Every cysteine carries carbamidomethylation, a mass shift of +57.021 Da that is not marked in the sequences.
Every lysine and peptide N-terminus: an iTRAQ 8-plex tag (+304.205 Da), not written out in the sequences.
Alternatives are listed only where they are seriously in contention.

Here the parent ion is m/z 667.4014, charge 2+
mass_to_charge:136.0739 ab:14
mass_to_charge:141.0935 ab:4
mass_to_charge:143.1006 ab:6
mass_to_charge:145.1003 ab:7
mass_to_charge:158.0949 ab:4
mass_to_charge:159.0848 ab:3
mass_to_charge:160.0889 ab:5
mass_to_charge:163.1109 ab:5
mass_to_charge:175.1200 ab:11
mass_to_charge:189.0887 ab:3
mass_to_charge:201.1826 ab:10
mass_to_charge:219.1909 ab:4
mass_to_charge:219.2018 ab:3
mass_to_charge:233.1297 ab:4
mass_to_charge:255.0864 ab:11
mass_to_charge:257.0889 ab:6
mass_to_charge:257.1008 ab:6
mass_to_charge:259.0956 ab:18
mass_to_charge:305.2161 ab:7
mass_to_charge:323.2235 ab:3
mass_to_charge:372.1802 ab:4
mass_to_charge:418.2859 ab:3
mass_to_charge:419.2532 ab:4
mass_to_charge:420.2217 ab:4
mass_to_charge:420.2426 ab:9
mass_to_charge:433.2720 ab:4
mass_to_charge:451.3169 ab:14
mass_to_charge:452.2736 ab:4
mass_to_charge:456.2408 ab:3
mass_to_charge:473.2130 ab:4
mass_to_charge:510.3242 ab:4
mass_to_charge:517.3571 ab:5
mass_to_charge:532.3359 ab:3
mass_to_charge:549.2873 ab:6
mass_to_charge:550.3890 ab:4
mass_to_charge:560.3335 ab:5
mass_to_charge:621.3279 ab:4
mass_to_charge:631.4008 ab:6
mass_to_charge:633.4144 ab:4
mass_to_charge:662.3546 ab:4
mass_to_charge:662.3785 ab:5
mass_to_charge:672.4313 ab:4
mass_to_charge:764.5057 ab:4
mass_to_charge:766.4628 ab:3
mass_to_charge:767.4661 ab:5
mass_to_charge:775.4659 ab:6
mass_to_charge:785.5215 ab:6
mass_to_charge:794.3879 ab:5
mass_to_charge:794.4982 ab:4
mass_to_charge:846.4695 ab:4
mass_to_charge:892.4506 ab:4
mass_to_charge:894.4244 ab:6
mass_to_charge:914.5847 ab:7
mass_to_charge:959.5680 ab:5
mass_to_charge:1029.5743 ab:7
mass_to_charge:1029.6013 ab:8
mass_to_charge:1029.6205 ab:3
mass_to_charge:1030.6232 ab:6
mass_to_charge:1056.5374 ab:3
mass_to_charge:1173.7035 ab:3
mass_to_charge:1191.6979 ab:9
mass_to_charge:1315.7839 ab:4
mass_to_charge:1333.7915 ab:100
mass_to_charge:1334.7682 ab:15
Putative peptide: N[Deamidated]EILALLSR
Reliability: 45%
Close rivals: something else [55%]
Annotation:
mass_to_charge:136.0739 ab:14 ion:?
mass_to_charge:141.0935 ab:4 ion:?
mass_to_charge:143.1006 ab:6 ion:?
mass_to_charge:145.1003 ab:7 ion:?
mass_to_charge:158.0949 ab:4 ion:y1-17
mass_to_charge:159.0848 ab:3 ion:?
mass_to_charge:160.0889 ab:5 ion:?
mass_to_charge:163.1109 ab:5 ion:?
mass_to_charge:175.1200 ab:11 ion:y1
mass_to_charge:189.0887 ab:3 ion:?
mass_to_charge:201.1826 ab:10 ion:?
mass_to_charge:219.1909 ab:4 ion:?
mass_to_charge:219.2018 ab:3 ion:?
mass_to_charge:233.1297 ab:4 ion:?
mass_to_charge:255.0864 ab:11 ion:?
mass_to_charge:257.0889 ab:6 ion:?
mass_to_charge:257.1008 ab:6 ion:?
mass_to_charge:259.0956 ab:18 ion:?
mass_to_charge:305.2161 ab:7 ion:?
mass_to_charge:323.2235 ab:3 ion:?
mass_to_charge:372.1802 ab:4 ion:?
mass_to_charge:418.2859 ab:3 ion:?
mass_to_charge:419.2532 ab:4 ion:?
mass_to_charge:420.2217 ab:4 ion:?
mass_to_charge:420.2426 ab:9 ion:b1
mass_to_charge:433.2720 ab:4 ion:?
mass_to_charge:451.3169 ab:14 ion:?
mass_to_charge:452.2736 ab:4 ion:?
mass_to_charge:456.2408 ab:3 ion:?
mass_to_charge:473.2130 ab:4 ion:?
mass_to_charge:510.3242 ab:4 ion:?
mass_to_charge:517.3571 ab:5 ion:?
mass_to_charge:532.3359 ab:3 ion:?
mass_to_charge:549.2873 ab:6 ion:b2
mass_to_charge:550.3890 ab:4 ion:?
mass_to_charge:560.3335 ab:5 ion:?
mass_to_charge:621.3279 ab:4 ion:?
mass_to_charge:631.4008 ab:6 ion:?
mass_to_charge:633.4144 ab:4 ion:?
mass_to_charge:662.3546 ab:4 ion:b3
mass_to_charge:662.3785 ab:5 ion:?
mass_to_charge:672.4313 ab:4 ion:y6
mass_to_charge:764.5057 ab:4 ion:?
mass_to_charge:766.4628 ab:3 ion:?
mass_to_charge:767.4661 ab:5 ion:?
mass_to_charge:775.4659 ab:6 ion:?
mass_to_charge:785.5215 ab:6 ion:y7
mass_to_charge:794.3879 ab:5 ion:?
mass_to_charge:794.4982 ab:4 ion:?
mass_to_charge:846.4695 ab:4 ion:?
mass_to_charge:892.4506 ab:4 ion:?
mass_to_charge:894.4244 ab:6 ion:?
mass_to_charge:914.5847 ab:7 ion:y8
mass_to_charge:959.5680 ab:5 ion:b6
mass_to_charge:1029.5743 ab:7 ion:?
mass_to_charge:1029.6013 ab:8 ion:?
mass_to_charge:1029.6205 ab:3 ion:?
mass_to_charge:1030.6232 ab:6 ion:?
mass_to_charge:1056.5374 ab:3 ion:?
mass_to_charge:1173.7035 ab:3 ion:?
mass_to_charge:1191.6979 ab:9 ion:?
mass_to_charge:1315.7839 ab:4 ion:?
mass_to_charge:1333.7915 ab:100 ion:?
mass_to_charge:1334.7682 ab:15 ion:?

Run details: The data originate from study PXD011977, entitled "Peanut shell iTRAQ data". Sample origin: Arachis hypogaea. Experimental condition: run type: fraction series; material: shell; extract: high-pH reversed-phase peptide fraction; itraq channels: mixed treatment conditions. Enzymatic digestion was performed using trypsin. Source instrument: TripleTOF 5600.